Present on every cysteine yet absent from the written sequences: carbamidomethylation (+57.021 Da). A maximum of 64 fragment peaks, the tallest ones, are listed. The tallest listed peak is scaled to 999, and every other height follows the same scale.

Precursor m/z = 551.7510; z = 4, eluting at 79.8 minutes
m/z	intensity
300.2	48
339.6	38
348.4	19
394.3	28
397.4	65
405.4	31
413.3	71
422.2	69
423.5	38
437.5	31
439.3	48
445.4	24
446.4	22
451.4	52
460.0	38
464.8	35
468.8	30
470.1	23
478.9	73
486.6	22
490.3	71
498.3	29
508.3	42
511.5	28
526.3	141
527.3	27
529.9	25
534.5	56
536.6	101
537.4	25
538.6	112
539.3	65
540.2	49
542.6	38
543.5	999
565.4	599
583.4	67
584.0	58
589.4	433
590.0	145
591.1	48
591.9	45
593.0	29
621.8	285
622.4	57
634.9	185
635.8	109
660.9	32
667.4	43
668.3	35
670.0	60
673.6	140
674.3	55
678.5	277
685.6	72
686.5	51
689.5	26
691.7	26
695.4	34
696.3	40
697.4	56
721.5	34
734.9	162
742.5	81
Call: WDHPGQNTSCLDDFDRIK
How sure: 0.99
PTMs: only the fixed ones
Molecular formula: C94H138N28O32S
Monoisotopic mass: 2202.9753 Da
Precursor error: -0.2 ppm
Assignments: 589.4 -> y15(3+); 634.9 -> y10(2+); 673.6 -> y17(3+); 678.5 -> y5; 742.5 -> y12(2+)

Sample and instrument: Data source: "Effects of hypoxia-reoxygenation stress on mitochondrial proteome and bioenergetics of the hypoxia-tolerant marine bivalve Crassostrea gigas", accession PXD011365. The sample comes from Magallana gigas. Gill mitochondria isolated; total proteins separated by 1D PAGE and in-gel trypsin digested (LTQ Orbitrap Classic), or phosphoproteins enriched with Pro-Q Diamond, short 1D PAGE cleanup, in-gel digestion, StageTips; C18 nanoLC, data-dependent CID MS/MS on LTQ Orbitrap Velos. Sample details: material: gill mitochondria; extract: phosphoprotein-enriched mitochondrial proteins. Protease for the digest: trypsin. The data were collected using CID fragmentation. Fragment tolerance: 0.5 m/z.